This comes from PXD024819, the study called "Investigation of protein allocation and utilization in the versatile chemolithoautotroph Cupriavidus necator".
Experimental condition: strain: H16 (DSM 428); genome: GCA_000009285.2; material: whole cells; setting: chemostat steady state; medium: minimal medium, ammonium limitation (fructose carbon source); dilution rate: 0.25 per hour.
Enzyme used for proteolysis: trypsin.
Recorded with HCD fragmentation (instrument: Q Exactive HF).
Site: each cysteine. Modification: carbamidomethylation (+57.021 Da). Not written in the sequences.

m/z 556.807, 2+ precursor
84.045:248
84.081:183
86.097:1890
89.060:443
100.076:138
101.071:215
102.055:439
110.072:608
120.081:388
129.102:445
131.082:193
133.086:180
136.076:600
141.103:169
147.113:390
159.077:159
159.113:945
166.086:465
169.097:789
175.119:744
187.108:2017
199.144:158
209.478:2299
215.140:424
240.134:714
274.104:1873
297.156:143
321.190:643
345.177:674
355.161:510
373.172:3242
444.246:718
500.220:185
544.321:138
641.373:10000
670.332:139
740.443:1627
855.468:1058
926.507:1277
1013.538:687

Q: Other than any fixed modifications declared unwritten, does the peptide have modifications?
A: No reportable modification.

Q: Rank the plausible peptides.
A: VSADVPAQAVR
ID confidence: 99%

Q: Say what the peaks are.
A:
175.119  y1
544.321  y5
641.373  y6
321.190  y6^2
740.443  y7
855.468  y8
926.507  y9
1013.538  y10
187.108  b2
373.172  b4
169.097  b2-18
240.134  b3-18
355.161  b4-18
159.113  a2
345.177  a4
131.082  int(SA-28)
159.077  int(SA)
274.104  int(SAD)
297.156  int(PAQ)
84.045  immonium Q-17
101.071  immonium Q

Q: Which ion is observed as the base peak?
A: m/z 641.373, ion y6, the last 6 residues (PAQAVR), charge 1+.

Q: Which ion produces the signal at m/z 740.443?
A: m/z 740.443 corresponds to y7, i.e. the last 7 residues (VPAQAVR), charge 1+.

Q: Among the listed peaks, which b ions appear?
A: b2 and b4.